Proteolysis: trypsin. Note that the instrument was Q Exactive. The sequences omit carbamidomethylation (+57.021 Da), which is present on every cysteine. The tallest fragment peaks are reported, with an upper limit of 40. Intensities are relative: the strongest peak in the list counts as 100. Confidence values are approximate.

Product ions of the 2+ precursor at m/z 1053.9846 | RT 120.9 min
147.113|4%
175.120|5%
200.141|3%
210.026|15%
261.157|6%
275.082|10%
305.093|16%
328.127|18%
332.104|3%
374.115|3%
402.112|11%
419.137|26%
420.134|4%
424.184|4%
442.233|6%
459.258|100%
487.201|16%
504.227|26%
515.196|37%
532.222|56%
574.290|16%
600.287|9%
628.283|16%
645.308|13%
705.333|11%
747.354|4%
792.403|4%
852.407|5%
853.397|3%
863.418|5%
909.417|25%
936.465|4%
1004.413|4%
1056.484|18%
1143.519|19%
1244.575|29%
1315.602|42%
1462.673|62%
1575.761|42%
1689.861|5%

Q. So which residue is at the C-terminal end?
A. Lysine, written K.

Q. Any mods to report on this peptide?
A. No.

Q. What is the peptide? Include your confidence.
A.
1. SGCNIIFATSFGFMDPTNK 99%

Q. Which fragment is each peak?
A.
m/z 147.113: y1
m/z 261.157: y2
m/z 275.082: internal-CN
m/z 305.093: b3
m/z 332.104: internal-GCN
m/z 402.112: b4-NH3
m/z 419.137: b4
m/z 442.233: y4-NH3
m/z 459.258: y4
m/z 504.227: a5
m/z 515.196: b5-NH3
m/z 532.222: b5
m/z 574.290: y5
m/z 628.283: b6-NH3
m/z 645.308: b6
m/z 705.333: y6
m/z 852.407: y7
m/z 863.418: b8
m/z 909.417: y8
m/z 1056.484: y9
m/z 1143.519: y10
m/z 1244.575: y11
m/z 1315.602: y12
m/z 1462.673: y13
m/z 1575.761: y14

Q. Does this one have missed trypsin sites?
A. Zero.